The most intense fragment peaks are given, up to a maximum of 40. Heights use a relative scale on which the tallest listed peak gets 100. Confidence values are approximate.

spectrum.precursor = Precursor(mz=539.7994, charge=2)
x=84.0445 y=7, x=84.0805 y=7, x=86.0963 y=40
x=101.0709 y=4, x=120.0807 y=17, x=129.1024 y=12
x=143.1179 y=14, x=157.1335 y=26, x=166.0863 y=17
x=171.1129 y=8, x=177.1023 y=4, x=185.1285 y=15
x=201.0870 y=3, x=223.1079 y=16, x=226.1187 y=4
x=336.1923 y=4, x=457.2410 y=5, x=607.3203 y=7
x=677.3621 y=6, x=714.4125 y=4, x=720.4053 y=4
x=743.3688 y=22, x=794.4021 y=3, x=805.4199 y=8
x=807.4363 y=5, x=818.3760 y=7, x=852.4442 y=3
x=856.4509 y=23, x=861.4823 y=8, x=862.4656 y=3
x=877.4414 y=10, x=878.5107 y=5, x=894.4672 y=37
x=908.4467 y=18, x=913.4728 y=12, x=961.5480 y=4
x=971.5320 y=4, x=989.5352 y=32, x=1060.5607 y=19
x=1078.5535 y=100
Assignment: ALSSLKNFQA
Confidence: 99%
Theoretical neutral mass: 1077.5819 Da
Protein: E3 SUMO-protein ligase NSE2 (NSMCE2, Q96MF7)
Residues the ladder does not order: A1-L2, K6-N7
Peak annotations:
x=84.0445 y=7 [Q-NH3 immonium], x=84.0805 y=7 [K-NH3 immonium], x=86.0963 y=40 [L/I immonium]
x=101.0709 y=4 [Q immonium], x=120.0807 y=17 [F immonium], x=129.1024 y=12 [unassigned]
x=143.1179 y=14 [unassigned], x=157.1335 y=26 [a2], x=166.0863 y=17 [unassigned]
x=171.1129 y=8 [unassigned], x=177.1023 y=4 [unassigned], x=185.1285 y=15 [b2]
x=201.0870 y=3 [y2-NH3], x=223.1079 y=16 [unassigned], x=226.1187 y=4 [unassigned]
x=336.1923 y=4 [unassigned], x=457.2410 y=5 [unassigned], x=607.3203 y=7 [y5]
x=677.3621 y=6 [unassigned], x=714.4125 y=4 [b7], x=720.4053 y=4 [y6]
x=743.3688 y=22 [unassigned], x=794.4021 y=3 [unassigned], x=805.4199 y=8 [unassigned]
x=807.4363 y=5 [y7], x=818.3760 y=7 [unassigned], x=852.4442 y=3 [unassigned]
x=856.4509 y=23 [unassigned], x=861.4823 y=8 [b8], x=862.4656 y=3 [unassigned]
x=877.4414 y=10 [y8-NH3], x=878.5107 y=5 [unassigned], x=894.4672 y=37 [y8]
x=908.4467 y=18 [unassigned], x=913.4728 y=12 [unassigned], x=961.5480 y=4 [a9]
x=971.5320 y=4 [b9-H2O], x=989.5352 y=32 [b9], x=1060.5607 y=19 [unassigned]
x=1078.5535 y=100 [unassigned]
Likely co-fragmented peptide: GLNKDSQLGF/2 at m/z 539.78, with y1 166.0863, b2 171.1129, y2 223.1079, y3 336.1923, b7 743.3688, y7 794.4021, b8 856.4509, y8 908.4467, b9 913.4728

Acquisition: The sample is from Homo sapiens. Recorded for this sample: run type: fraction series; strain: SK-N-MC expressing HLA-A*02:01; material: cells; health: Ewing sarcoma; treatment: untreated; extract: HLA class I peptides (bb7.2 immunoprecipitation); fraction: 9. The peptides under study were measured in the absence of a protease digestion step. What were the spectra measured on? Orbitrap Fusion.